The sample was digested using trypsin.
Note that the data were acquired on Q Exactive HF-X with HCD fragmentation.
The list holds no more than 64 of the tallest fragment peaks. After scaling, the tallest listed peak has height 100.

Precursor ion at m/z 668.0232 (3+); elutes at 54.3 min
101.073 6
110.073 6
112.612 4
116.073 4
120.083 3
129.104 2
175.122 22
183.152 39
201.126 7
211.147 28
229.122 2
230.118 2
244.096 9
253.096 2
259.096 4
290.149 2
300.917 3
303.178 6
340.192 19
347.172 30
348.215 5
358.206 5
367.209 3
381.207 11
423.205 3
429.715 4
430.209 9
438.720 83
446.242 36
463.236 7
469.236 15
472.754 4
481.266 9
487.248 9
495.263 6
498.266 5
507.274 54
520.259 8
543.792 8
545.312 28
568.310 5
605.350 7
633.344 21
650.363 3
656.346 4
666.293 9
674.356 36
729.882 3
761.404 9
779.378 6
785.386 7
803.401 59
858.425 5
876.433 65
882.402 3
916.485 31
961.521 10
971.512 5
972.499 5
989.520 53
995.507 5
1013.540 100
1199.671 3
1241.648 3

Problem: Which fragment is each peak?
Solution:
175.122 → y1
290.149 → y2
347.172 → y3
446.242 → y4
545.312 → y5
674.356 → y6
803.401 → y7
916.485 → y8
1013.540 → y9
507.274 → y9²⁺
1241.648 → y11
211.147 → b2
463.236 → b4
520.259 → b5
633.344 → b6
761.404 → b7
381.207 → b7²⁺
876.433 → b8
438.720 → b8²⁺
989.520 → b9
495.263 → b9²⁺
543.792 → b10²⁺
656.346 → y6-H2O
785.386 → y7-H2O
498.266 → y9-H2O²⁺
858.425 → b8-H2O
429.715 → b8-H2O²⁺
430.209 → b8-NH3²⁺
971.512 → b9-H2O
972.499 → b9-NH3
183.152 → a2
605.350 → a6
961.521 → a9
201.126 → int DL-CO
229.122 → int DL
244.096 → int QD
253.096 → int HD
259.096 → int EE
340.192 → int PLE
423.205 → int IHDG
469.236 → int PLEE
101.073 → Q immonium
110.073 → H immonium

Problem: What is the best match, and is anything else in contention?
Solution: PIHDGIQDLPLEEVVGDR
Confidence: 0.99

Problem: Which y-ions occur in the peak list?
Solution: y1, y2, y3, y4, y5, y6, y7, y8, y9 and y11.

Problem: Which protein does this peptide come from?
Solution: DNA topoisomerase 4 subunit A (parC, A0A1D2L5Y2, Brochothrix thermosphacta), residues 2 to 19.

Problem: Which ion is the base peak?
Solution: It is y9 at m/z 1013.540: the last 9 residues (PLEEVVGDR), charge 1+.